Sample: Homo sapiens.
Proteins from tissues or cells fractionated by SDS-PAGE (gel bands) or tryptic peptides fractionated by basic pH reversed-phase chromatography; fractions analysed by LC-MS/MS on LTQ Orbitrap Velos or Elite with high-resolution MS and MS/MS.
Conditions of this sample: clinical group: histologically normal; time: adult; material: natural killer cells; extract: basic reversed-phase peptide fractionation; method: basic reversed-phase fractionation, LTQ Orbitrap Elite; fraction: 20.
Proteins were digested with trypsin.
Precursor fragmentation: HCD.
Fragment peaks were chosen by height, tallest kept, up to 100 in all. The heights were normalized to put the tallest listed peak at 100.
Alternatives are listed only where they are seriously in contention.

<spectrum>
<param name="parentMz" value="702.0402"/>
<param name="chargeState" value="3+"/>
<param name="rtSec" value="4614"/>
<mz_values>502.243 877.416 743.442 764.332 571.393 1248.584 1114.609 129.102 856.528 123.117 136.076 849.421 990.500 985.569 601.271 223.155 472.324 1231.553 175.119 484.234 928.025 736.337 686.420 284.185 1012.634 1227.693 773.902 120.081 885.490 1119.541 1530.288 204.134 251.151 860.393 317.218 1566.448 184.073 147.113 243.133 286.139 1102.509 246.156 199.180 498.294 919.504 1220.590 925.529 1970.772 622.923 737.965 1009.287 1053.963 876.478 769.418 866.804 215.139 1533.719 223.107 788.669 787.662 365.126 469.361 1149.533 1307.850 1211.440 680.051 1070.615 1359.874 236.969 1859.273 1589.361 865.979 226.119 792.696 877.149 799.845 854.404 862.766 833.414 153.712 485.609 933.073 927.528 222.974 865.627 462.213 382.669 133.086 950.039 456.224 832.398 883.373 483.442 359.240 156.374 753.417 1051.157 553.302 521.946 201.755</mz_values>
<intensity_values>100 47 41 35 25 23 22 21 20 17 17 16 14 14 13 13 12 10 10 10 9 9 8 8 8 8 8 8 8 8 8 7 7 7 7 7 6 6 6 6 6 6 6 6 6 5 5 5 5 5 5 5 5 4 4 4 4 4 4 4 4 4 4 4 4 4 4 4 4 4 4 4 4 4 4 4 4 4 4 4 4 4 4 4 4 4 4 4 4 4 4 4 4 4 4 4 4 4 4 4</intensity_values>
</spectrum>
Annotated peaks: y1 +R at 175.119, y2 +A at 246.156, y3 +L at 359.240, y4 +L at 472.324, y5 +V at 571.393, y6 +D at 686.420, y7 +G at 743.442, y8 +I at 856.528, y9 +E at 985.569, y10 +E at 1114.609, y11 +I at 1227.693, b5 at 601.271, b6 +Y at 764.332, b6++ at 382.669, b7 +L at 877.416, b8 +I at 990.500, b9 +E at 1119.541, b10 +E at 1248.584, b13 +IGD at 1533.719, b7-NH3 at 860.393, b9-NH3 at 1102.509, b10-NH3 at 1231.553, a6 at 736.337, a7 at 849.421, a10 at 1220.590, int IE-CO at 215.139, int IE at 243.133, int IGD at 286.139, Imm-Y at 136.076
Suggested sequence: [+43.0058]-RQESGYLIEEIGDVLLAR
ID confidence: 99%
Could also be: -
Molecular formula: C91H150N26O31
Precursor error: +1.3 ppm
Intensity explained: 46%
Species: Homo sapiens